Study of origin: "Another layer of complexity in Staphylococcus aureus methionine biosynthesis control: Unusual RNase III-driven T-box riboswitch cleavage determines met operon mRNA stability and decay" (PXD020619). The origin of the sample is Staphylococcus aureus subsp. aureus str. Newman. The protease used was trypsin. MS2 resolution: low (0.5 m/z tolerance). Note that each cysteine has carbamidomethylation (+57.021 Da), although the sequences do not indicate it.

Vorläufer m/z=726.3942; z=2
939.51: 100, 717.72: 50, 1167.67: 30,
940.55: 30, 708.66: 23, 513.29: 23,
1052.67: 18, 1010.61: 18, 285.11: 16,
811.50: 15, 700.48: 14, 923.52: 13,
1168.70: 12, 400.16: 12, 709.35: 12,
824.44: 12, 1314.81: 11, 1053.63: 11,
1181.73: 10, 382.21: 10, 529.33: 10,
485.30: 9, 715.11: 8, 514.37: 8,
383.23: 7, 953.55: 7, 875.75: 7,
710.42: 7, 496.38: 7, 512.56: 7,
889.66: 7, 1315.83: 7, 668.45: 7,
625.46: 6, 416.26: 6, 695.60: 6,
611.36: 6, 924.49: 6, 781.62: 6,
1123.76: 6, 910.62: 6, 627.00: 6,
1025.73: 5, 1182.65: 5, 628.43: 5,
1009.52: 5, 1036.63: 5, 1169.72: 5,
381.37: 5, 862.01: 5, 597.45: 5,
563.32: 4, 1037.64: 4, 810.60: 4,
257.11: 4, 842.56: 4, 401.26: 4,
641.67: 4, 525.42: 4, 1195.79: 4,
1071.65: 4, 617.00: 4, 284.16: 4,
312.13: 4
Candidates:
1. HFDIPTLVICTK(+8) [99%]
Molecular formula: C60[13C]6H106N14[15N]2O18S; Error: +0.3 ppm; Intensity explained: 61%; Bonds covered: 8 of 11; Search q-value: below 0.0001
Explained peaks: 257.11 is a2, 285.11 is b2, 382.21 is b3-18, 400.16 is b3, 401.26 is b3 isotope, 416.26 is y3, 485.30 is a4, 513.29 is b4, 514.37 is b4 isotope, 529.33 is y4, 611.36 is y5-17, 628.43 is y5, 717.72 is precursor-18(2+), 824.44 is b7, 842.56 is y7, 923.52 is b8, 924.49 is b8 isotope, 939.51 is y8, 940.55 is y8 isotope, 1036.63 is b9, 1052.67 is y9, 1053.63 is y9 isotope, 1167.67 is y10, 1168.70 is y10 isotope, 1314.81 is y11, 1315.83 is y11 isotope